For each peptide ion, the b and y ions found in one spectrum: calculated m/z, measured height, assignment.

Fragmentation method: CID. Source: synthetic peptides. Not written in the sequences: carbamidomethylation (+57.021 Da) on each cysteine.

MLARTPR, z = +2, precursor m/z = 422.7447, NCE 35
(175.119, 772) "y1"
(245.132, 818) "b2"
(265.164, 136) "y4 2+"
(272.172, 545) "y2"
(300.682, 363) "y5 2+"
(316.169, 318) "b3"
(335.689, 136) "b6 2+"
(357.224, 545) "y6 2+"
(373.219, 999) "y3"
(472.270, 681) "b4"
(529.320, 409) "y4"
(573.318, 454) "b5"
(600.358, 500) "y5"
(670.370, 227) "b6"
(713.442, 91) "y6"

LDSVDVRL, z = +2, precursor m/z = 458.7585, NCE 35
(229.118, 450) "b2"
(288.203, 120) "y2"
(316.150, 110) "b3"
(344.703, 40) "y6 2+"
(387.271, 310) "y3"
(393.211, 110) "b7 2+"
(402.217, 20) "y7 2+"
(415.219, 80) "b4"
(502.298, 999) "y4"
(530.246, 110) "b5"
(601.367, 180) "y5"
(629.314, 30) "b6"
(688.399, 969) "y6"
(785.415, 80) "b7"
(803.426, 100) "y7"

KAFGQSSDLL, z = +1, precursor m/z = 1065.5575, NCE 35
(404.229, 20) "b4"
(532.288, 80) "b5"
(534.277, 10) "y5"
(619.320, 70) "b6"
(662.336, 20) "y6"
(706.352, 80) "b7"
(719.357, 50) "y7"
(821.379, 789) "b8"
(866.425, 130) "y8"
(934.463, 999) "b9"
(937.463, 100) "y9"

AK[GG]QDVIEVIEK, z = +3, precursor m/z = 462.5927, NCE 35
(147.113, 50) "y1"
(244.658, 40) "y4 2+"
(276.155, 70) "y2"
(279.138, 30) "b4 2+"
(309.179, 40) "y5 2+"
(328.672, 549) "b5 2+"
(365.721, 889) "y6 2+"
(385.214, 460) "b6 2+"
(389.239, 220) "y3"
(415.255, 40) "y7 2+"
(442.241, 230) "b3"
(449.735, 140) "b7 2+"
(472.769, 10) "y8 2+"
(488.308, 380) "y4"
(499.269, 130) "b8 2+"
(536.798, 30) "y9 2+"
(555.811, 100) "b9 2+"
(557.268, 210) "b4"
(617.350, 999) "y5"
(620.333, 150) "b10 2+"
(656.336, 789) "b5"
(657.867, 30) "y10 2+"
(730.435, 849) "y6"
(769.420, 60) "b6"
(898.463, 20) "b7"
(997.531, 10) "b8"

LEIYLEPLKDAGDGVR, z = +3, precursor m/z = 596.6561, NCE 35
(243.134, 130) "b2"
(331.209, 20) "y3"
(356.218, 30) "b3"
(503.257, 40) "y5"
(514.280, 60) "y10 2+"
(519.281, 20) "b4"
(574.294, 20) "y6"
(578.801, 40) "y11 2+"
(632.365, 10) "b5"
(635.344, 110) "y12 2+"
(643.356, 30) "b11 2+"
(689.321, 10) "y7"
(716.875, 370) "y13 2+"
(761.408, 10) "b6"
(773.417, 999) "y14 2+"
(837.938, 80) "y15 2+"